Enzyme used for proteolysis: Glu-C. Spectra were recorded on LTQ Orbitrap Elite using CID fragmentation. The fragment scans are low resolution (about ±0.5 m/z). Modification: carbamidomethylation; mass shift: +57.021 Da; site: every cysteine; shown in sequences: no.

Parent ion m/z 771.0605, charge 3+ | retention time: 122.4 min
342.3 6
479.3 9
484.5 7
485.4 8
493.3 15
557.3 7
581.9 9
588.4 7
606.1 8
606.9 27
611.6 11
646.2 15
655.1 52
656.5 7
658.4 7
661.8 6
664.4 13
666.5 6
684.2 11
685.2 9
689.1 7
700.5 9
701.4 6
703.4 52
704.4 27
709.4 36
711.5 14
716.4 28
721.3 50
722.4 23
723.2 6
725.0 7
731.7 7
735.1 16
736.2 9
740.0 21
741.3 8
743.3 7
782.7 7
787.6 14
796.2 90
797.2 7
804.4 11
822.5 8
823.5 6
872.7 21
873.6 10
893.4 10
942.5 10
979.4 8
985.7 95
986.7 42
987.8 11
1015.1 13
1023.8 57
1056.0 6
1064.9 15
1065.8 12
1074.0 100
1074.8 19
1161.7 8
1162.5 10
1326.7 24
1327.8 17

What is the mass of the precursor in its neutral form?
In daltons, 2310.160, from (m/z − 1.00728) × 3.

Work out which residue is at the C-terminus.
Phenylalanine (F)

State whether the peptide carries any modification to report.
No, none.

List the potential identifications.
VLERIFNIPEDYTPPPYTF
Match probability: 0.99
Not ruled out: none found

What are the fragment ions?
mz,ion
342.3,b3+
493.3,b8++
611.6,b5+
703.4,y6-H2O+
704.4,y6-H2O+ isotope
721.3,y6+
722.4,y6+ isotope
796.2,b13++
804.4,y7-H2O+
822.5,y7+
872.7,b7+
873.6,b7+ isotope
893.4,b15++
1074.0,b18++
1326.7,y11+ or b11+

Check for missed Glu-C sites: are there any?
Missed cleavage count: 2; located after E3 and E10.

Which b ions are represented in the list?
b3, b5, b7, b8, b13, b15 and b18.

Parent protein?
Uncharacterized hydrolase C25B8.12c (SPAC25B8.12c, Q9UTA6), residues 285 to 303.